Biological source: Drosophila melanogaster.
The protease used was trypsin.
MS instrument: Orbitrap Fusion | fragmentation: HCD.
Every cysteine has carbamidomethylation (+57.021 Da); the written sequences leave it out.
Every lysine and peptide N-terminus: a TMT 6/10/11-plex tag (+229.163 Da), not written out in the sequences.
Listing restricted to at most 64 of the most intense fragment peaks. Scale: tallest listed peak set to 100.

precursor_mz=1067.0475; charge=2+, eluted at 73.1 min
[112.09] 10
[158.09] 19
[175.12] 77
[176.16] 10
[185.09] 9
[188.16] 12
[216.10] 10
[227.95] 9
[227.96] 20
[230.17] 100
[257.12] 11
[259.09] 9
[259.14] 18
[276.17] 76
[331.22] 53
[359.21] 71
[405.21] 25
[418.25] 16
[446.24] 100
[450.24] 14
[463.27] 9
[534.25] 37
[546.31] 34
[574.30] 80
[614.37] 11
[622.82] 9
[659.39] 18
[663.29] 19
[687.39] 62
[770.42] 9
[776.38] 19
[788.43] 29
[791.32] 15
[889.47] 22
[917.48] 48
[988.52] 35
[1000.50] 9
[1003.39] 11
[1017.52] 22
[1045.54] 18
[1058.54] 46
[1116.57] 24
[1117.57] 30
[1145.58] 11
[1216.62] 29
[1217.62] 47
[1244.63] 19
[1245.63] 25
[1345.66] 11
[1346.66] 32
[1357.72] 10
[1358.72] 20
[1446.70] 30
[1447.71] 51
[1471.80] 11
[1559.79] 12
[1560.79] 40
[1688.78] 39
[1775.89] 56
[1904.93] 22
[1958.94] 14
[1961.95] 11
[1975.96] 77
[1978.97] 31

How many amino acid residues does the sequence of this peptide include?
Residue count: 16.

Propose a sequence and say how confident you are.
ESQLTEAQQLLEEETR, 99%

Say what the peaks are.
446.24: b(2)
230.17: whole tag
574.30: b(3)
175.12: y(1)
276.17: y(2)
359.21: b(1)
687.39: b(4)
331.22: a(1)
1447.71: y(12) 13C
917.48: b(6)
534.25: y(4)
988.52: b(7)
546.31: a(3)
1446.70: y(12)
1117.57: b(8) 13C
788.43: b(5)
1216.62: y(10)
1245.63: b(9) 13C
405.21: y(3)
1116.57: b(8)
1017.52: y(8)
889.47: y(7)
158.09: y(1)-NH3
663.29: y(5)
1244.63: b(9)
776.38: y(6)
659.39: a(4)
259.14: y(2)-NH3
418.25: a(2)
1559.79: y(13)
1345.66: y(11)
1145.58: y(9)
257.12: int. QQ
112.09: imm R-NH3
1357.72: b(10)
216.10: int. SQ
1000.50: y(8)-NH3
770.42: b(5)-H2O
259.09: int. EE

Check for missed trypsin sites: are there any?
There are none.

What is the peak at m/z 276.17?
The ion y(2) accounts for m/z 276.17: the last 2 residues (TR), charge 1+.

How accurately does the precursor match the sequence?
The calculated value is m/z 1067.0473, and the resulting error is +0.2 ppm.

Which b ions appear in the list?
b1, b2, b3, b4, b5, b6, b7, b8, b9 and b10.